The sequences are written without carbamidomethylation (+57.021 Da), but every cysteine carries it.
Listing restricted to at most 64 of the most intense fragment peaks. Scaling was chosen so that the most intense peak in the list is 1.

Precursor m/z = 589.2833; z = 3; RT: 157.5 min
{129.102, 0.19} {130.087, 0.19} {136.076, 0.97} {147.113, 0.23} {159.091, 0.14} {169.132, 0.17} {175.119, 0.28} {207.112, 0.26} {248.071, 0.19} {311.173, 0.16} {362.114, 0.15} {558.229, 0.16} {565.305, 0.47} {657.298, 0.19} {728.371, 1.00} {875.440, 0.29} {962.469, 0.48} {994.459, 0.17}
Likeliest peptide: SCNPVVFSFYNYLR (99%)
Share of listed intensity explained: 76%
Cleavages seen: 9 of 13
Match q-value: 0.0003
Protein match: DmX-like protein 2 (Dmxl2, Q8BPN8)
Taxon: Mus musculus
Annotation:
  728.37 y5
  136.08 immonium Y
  962.47 y7
  565.31 y4
  875.44 y6
  175.12 y1
  248.07 b2
  657.30 b6
  311.17 int(NPV)
  558.23 b5
  362.11 b3

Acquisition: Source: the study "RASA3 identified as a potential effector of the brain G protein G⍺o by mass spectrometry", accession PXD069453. Sample source (organism): Mus musculus. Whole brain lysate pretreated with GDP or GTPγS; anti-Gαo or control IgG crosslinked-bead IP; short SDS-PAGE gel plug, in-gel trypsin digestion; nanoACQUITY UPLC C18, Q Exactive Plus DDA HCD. Experimental condition: material: whole brain lysate immunoprecipitate; treatment: anti-Gαo IP, GDP; dose: 100 µM nucleotide; extract: gel plug in-gel tryptic digest. Enzyme: trypsin. Instrument used: Q Exactive Plus.